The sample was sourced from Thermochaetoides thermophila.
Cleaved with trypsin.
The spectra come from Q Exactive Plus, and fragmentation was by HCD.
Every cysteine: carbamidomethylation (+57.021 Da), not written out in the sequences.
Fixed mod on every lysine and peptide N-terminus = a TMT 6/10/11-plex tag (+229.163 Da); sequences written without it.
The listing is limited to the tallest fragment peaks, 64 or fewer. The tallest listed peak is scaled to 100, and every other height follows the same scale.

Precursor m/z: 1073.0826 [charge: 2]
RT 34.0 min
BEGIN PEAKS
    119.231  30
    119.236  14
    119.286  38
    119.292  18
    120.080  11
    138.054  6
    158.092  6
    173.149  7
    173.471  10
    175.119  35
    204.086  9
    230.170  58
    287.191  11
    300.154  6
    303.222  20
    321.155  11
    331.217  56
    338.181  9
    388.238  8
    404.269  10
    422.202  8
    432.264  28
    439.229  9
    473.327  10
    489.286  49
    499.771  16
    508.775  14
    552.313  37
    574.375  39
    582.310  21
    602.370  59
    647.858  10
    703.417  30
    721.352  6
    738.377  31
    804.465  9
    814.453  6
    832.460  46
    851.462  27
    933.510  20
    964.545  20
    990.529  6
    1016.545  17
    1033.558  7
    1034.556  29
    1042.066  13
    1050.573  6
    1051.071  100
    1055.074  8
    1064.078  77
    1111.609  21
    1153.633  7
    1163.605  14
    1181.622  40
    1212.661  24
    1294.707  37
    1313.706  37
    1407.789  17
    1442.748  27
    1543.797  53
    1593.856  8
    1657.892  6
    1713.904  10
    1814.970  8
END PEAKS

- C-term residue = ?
  R, arginine.

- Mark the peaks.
  175.119 -> y1 +R, 338.181 -> y2 +Y, 439.229 -> y3 +T, 552.313 -> y4 +L, 738.377 -> y6 +GE, 851.462 -> y7 +I, 964.545 -> y8 +I, 1111.609 -> y9 +F, 1212.661 -> y10 +T, 1313.706 -> y11 +T, 1442.748 -> y12 +E, 1543.797 -> y13 +T, 1713.904 -> y15 +GI, 331.217 -> b1 +T, 432.264 -> b2 +T, 489.286 -> b3 +G, 602.370 -> b4 +I, 703.417 -> b5 +T, 832.460 -> b6 +E, 933.510 -> b7 +T, 1034.556 -> b8 +T, 1181.622 -> b9 +F, 1294.707 -> b10 +I, 1407.789 -> b11 +I, 1593.856 -> b13 +GE, 158.092 -> y1-NH3, 321.155 -> y2-NH3, 422.202 -> y3-NH3, 721.352 -> y6-NH3, 814.453 -> b6-H2O, 1016.545 -> b8-H2O, 1163.605 -> b9-H2O, 303.222 -> a1, 404.269 -> a2, 574.375 -> a4, 804.465 -> a6, 1153.633 -> a9, 1064.078 -> parent-H2O++, 300.154 -> int. IGE, 120.080 -> imm F, 230.170 -> cleaved tag

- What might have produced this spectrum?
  {"TTGITETTFIIGELTYR": "99%"}